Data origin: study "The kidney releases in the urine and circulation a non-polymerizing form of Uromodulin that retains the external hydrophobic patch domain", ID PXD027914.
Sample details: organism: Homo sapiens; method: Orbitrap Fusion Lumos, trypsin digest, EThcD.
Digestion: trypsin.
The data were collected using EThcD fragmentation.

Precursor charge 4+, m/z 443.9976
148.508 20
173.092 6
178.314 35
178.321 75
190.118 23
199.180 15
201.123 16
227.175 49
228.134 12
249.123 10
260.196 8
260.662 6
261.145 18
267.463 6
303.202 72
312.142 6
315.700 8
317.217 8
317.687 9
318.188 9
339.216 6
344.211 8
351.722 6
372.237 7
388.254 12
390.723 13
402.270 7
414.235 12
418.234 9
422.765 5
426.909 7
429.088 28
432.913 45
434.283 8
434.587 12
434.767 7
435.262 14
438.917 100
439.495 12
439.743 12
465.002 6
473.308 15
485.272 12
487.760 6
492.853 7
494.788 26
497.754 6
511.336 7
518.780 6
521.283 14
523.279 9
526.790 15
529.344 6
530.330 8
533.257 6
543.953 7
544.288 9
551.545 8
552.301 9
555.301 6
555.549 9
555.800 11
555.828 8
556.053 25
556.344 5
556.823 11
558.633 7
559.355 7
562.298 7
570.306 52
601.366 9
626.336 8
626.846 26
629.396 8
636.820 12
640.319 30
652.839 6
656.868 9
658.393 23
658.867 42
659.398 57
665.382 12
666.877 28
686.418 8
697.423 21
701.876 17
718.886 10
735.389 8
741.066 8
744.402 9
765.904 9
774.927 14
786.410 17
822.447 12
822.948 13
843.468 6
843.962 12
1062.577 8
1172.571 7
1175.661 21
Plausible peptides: {"AHLAQISLHDGELAGLK": "99%"}
Elemental formula: C78H129N23O24
Calculated monoisotopic mass: 1771.9581 Da
Bonds covered: 12 of 16
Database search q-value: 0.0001
Observed mass: 1771.961 Da
Stretches of unproven order: A1-H2, A4-Q5, L8-H9, G11-E12
Peak assignments: 260.20 = y2, 317.22 = y3, 388.25 = y4, 526.79 = y10 2+, 570.31 = y11 2+, 626.85 = y12 2+, 418.23 = y12 3+, 372.24 = z4, 786.41 = z8, 518.78 = z10 2+, 562.30 = z11 2+, 774.93 = z15 2+, 521.28 = b5, 261.15 = b5 2+, 317.69 = b6 2+, 636.82 = b12 2+, 339.22 = c3, 494.79 = c9 2+, 552.30 = c10 2+, 701.88 = c13 2+, 765.90 = c15 2+, 822.45 = c16 2+, 439.50 = precursor-H2O 4+, 439.74 = precursor-NH3 4+, 822.95 = c16 2+ 13C